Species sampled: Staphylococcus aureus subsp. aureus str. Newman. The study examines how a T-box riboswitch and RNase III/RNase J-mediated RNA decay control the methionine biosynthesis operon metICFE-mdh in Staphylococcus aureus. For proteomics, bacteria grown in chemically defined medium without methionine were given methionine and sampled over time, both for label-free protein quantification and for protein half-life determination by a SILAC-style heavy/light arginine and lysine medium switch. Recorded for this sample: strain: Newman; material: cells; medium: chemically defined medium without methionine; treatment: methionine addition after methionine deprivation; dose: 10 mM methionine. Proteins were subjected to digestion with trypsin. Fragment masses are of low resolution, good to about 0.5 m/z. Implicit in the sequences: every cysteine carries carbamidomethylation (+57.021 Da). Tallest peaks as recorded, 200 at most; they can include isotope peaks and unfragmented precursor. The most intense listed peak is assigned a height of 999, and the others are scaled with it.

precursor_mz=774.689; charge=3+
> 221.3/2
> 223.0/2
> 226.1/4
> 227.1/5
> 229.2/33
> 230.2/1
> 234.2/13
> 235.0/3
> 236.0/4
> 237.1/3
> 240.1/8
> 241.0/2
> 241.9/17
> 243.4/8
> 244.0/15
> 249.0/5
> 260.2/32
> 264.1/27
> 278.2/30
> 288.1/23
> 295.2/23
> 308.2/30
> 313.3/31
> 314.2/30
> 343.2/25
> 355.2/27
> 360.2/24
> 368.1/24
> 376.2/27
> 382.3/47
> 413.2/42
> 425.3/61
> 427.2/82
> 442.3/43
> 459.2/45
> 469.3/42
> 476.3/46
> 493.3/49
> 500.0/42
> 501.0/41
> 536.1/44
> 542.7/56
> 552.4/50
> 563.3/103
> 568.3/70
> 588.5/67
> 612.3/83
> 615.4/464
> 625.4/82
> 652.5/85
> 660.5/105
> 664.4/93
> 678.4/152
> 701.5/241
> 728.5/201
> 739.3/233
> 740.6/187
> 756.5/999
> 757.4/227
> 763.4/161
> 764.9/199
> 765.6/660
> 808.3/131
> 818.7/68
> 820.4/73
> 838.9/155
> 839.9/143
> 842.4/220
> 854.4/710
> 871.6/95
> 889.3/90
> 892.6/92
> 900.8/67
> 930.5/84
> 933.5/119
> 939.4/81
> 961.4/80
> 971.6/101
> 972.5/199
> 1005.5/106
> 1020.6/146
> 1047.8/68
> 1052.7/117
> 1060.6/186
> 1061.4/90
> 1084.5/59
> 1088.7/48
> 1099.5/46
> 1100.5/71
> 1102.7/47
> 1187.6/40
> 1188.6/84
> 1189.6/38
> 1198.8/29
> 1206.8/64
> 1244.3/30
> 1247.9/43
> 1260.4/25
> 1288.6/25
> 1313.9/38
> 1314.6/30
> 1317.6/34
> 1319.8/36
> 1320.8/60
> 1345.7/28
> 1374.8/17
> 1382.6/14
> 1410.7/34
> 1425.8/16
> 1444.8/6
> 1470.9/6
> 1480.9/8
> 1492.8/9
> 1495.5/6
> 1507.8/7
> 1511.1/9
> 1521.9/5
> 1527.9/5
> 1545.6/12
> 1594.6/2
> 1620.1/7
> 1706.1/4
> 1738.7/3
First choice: TGTGTYGAETYSQYNLPDNAAK
Certainty: strong, 90%
Modified residues: none
Monoisotopic mass: 2321.0448 Da
Bond coverage: 9 of 21
Protein match: Penicillin binding protein 2 (pbpB, A0A0H3KCS5)
Taxon: Staphylococcus aureus
Precursor neutral mass: 2321.045 Da
Assignments: 260.2 (b3), 308.2 (y6 2+), 563.3 (b6-H2O), 615.4 (y6), 728.5 (y7), 740.6 (b14 2+), 820.4 (b9-H2O), 842.4 (y8), 854.4 (b16 2+), 871.6 (y16 2+), 939.4 (b10), 1005.5 (y9), 1052.7 (b20 2+), 1084.5 (b11-H2O), 1088.7 (b21 2+), 1317.6 (b13)